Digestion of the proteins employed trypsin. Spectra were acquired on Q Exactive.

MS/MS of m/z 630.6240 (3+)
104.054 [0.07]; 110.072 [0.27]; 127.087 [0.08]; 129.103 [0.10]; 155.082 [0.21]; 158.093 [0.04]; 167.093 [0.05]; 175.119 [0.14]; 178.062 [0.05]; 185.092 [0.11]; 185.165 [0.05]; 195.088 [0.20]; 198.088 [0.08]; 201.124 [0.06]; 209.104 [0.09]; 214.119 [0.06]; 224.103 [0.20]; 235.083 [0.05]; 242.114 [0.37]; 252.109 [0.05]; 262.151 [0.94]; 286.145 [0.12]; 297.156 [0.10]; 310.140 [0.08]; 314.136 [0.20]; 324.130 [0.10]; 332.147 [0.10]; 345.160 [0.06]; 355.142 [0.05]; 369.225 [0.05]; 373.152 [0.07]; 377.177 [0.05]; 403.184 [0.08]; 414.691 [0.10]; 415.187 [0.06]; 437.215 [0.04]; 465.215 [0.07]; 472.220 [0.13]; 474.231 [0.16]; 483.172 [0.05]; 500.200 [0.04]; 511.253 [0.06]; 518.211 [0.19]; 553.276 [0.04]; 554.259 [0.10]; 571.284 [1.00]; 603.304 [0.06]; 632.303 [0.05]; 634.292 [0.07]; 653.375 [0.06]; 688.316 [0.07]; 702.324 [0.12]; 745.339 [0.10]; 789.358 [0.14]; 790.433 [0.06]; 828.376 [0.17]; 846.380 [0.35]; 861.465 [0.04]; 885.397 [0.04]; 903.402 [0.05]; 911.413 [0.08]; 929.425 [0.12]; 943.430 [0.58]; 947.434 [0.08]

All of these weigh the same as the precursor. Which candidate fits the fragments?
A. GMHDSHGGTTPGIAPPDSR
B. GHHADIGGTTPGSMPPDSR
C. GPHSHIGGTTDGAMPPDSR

Select B (GHHADIGGTTPGSMPPDSR). How many b and y ions does each candidate match? 6 for A, 18 for B and 8 for C.

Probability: 0.99
Labelled peaks:
m/z 175.12: y1
m/z 262.15: y2
m/z 377.18: y3
m/z 474.23: y4
m/z 571.28: y5
m/z 286.15: y5^2
m/z 702.32: y6
m/z 789.36: y7
m/z 943.43: y9
m/z 472.22: y9^2
m/z 195.09: b2
m/z 332.15: b3
m/z 403.18: b4
m/z 518.21: b5
m/z 688.32: b7
m/z 745.34: b8
m/z 846.38: b9
m/z 947.43: b10
m/z 158.09: y1-17
m/z 553.28: y5-18
m/z 554.26: y5-17
m/z 314.14: b3-18
m/z 500.20: b5-18
m/z 828.38: b9-18
m/z 414.69: b9-18^2
m/z 929.43: b10-18
m/z 465.22: b10-18^2
m/z 167.09: a2
m/z 127.09: int PG-28
m/z 155.08: int PG
m/z 209.10: int HA
m/z 224.10: int PGS-18
m/z 242.11: int PGS
m/z 310.14: int PPD
m/z 324.13: int HAD
m/z 373.15: int PGSM
m/z 437.22: int HADI
m/z 104.05: immonium M
m/z 110.07: immonium H